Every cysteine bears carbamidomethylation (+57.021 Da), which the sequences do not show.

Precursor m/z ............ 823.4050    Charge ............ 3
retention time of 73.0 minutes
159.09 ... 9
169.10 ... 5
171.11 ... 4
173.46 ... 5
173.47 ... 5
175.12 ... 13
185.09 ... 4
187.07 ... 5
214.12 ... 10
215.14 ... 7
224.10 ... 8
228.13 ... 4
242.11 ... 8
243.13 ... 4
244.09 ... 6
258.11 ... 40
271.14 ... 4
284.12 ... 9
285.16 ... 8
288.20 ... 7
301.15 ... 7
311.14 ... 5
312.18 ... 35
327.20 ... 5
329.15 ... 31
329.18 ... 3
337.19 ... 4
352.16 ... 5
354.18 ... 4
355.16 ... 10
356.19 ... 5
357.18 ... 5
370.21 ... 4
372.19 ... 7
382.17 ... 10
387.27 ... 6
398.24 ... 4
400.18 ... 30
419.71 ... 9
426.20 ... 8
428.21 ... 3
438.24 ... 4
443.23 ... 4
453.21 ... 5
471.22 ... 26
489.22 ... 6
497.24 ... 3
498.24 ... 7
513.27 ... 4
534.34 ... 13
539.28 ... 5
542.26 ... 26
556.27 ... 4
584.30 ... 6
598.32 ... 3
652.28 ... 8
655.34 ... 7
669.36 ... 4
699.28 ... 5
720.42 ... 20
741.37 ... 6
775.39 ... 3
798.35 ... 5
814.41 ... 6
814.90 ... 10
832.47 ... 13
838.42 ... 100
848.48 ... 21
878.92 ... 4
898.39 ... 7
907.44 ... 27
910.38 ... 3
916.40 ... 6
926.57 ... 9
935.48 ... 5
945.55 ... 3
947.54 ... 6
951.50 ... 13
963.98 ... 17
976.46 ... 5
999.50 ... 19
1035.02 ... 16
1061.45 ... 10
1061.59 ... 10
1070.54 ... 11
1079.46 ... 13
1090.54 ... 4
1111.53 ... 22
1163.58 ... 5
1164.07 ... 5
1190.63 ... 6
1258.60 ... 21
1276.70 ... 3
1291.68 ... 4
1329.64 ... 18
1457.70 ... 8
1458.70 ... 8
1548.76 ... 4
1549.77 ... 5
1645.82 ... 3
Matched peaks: 175.12 [y1] | 312.18 [y2] | 498.24 [y4] | 741.37 [y7] | 838.42 [y8] | 419.71 [y8^2+] | 951.50 [y9] | 1111.53 [y10] | 556.27 [y10^2+] | 1258.60 [y11] | 1329.64 [y12] | 1457.70 [y13] | 814.41 [y15^2+] | 878.92 [y16^2+] | 907.44 [y17^2+] | 963.98 [y18^2+] | 999.50 [y19^2+] | 1035.02 [y20^2+] | 1070.54 [y21^2+] | 258.11 [b3] | 329.15 [b4] | 400.18 [b5] | 471.22 [b6] | 542.26 [b7] | 655.34 [b8] | 311.14 [b4-H2O] | 382.17 [b5-H2O] | 453.21 [b6-H2O] | 301.15 [a4] | 372.19 [a5] | 443.23 [a6] | 171.11 [internal IG] | 187.07 [internal AD] | 214.12 [internal AAA] | 224.10 [internal PGS-H2O] | 242.11 [internal PGS] | 244.09 [internal GEG] | 285.16 [internal AAAA] | 327.20 [internal AAAI] | 357.18 [internal IGEG] | 370.21 [internal GLQA] | 428.21 [internal EGLQ] | 814.90 [y15^2+ isotope] | 1458.70 [y13 isotope]
Sequences that fit:
* AADAAAAIGEGLQAFCIPGSVADHR [very high, 99%]
Modifications: only the fixed ones
Monoisotopic mass: 2467.1914 Da
Mass error: +0.7 ppm
Measured neutral mass: 2467.193 Da
Order not shown by the fragments: A1-D3, G11-L12, G19-V21, A22-D23

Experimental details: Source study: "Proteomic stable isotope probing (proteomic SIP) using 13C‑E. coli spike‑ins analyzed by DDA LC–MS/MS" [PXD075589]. Conditions of this sample: organism: mouse gut microbiome with Escherichia coli spike-in; material: feces peptides spiked with E. coli peptides; treatment: 13C-labeled E. coli peptide spike-in; dose: 2 atom% 13C. Cleaved with trypsin. Instrument = Orbitrap Fusion; fragmentation = HCD.